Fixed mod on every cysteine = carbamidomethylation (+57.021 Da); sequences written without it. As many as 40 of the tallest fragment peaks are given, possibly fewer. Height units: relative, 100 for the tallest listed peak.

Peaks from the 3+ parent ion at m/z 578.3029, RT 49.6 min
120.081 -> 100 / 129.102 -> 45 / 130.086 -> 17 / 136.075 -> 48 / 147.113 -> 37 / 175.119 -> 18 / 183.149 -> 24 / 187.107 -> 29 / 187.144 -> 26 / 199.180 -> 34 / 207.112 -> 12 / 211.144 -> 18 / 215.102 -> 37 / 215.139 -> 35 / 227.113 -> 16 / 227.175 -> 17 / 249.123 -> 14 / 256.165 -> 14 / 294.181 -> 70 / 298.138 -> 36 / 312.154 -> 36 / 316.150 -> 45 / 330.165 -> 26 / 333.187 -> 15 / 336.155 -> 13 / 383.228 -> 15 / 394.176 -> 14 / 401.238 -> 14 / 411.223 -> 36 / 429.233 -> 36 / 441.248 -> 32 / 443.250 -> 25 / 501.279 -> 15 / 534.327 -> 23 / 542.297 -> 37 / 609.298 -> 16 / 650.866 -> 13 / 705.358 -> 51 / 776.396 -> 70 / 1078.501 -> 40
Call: VDTLIIGGGMAYTFFK [almost certain, 99%]
Modifications: none | Error: -2.1 ppm | Share of listed intensity explained: 82% | Backbone bonds with an ion: 10 of 15 | Species: Acetivibrio thermocellus | Observed mass: 1731.887 Da | Order taken from the database: V1-D2, G7-M10
Peaks accounted for: 120.081 Imm-F, 776.396 y6, 294.181 y2, 705.358 y5, 136.075 Imm-Y, 316.150 b3, 129.102 y1-H2O, 1078.501 y10, 215.102 b2, 147.113 y1, 542.297 y4, 298.138 b3-H2O, 411.223 b4-H2O, 429.233 b4, 312.154 internal DTL-H2O, 215.139 internal TL, 199.180 internal LI-CO, 441.248 y3, 187.107 a2, 187.144 internal TL-CO, 330.165 internal DTL, 443.250 internal DTLI, 227.175 internal LI, 130.086 y1-NH3, 249.123 internal TF, 401.238 a4, 336.155 internal AYT

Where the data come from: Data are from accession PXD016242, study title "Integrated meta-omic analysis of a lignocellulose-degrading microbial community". Digestion: trypsin. Precursors were fragmented using HCD; instrument: Q Exactive.